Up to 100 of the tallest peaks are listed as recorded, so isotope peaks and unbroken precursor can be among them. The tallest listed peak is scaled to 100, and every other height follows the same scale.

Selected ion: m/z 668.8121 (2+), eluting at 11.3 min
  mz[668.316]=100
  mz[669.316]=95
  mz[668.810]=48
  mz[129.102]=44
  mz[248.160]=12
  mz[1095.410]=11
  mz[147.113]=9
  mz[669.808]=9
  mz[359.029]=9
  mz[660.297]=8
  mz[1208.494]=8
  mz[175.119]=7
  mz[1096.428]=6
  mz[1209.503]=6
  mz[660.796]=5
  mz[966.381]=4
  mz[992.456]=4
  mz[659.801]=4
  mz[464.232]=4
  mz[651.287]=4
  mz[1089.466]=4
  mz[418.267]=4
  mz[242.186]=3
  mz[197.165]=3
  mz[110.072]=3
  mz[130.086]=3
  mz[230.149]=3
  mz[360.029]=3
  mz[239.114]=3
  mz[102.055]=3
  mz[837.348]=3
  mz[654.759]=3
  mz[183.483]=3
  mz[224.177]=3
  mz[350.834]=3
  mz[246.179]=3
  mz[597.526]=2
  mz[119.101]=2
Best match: KLEEEEDSETK
Match probability: 99%
Mods: none; Intensity explained: 41%; Bond coverage: 7 of 10; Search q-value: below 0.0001; Protein: Vacuolar protein sorting-associated protein 33B (Vps33b, P59016); Protein positions: 209-219; Organism: Mus musculus; Stretches of unproven order: E5-D7, S8-E9
What each peak is: 102.055 = E immonium; 129.102 = y1-H2O+; 130.086 = y1-NH3+; 147.113 = y1+; 224.177 = b2-H2O+; 230.149 = y2-H2O+; 242.186 = b2+; 248.160 = y2+; 464.232 = y4+; 659.801 = p-H2O++; 660.297 = p-NH3++; 660.796 = p-NH3++ 13C; 668.810 = p++; 837.348 = y7+; 966.381 = y8+; 1089.466 = b9+; 1095.410 = y9+; 1208.494 = y10+; 1209.503 = y10+ 13C

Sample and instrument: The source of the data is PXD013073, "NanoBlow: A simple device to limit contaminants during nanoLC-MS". Sample organism: Mus musculus. Conditions of this sample: material: brain tryptic digest; dose: 100 ng peptide injected. Digestion: trypsin. Which instrument and fragmentation? Q Exactive and HCD.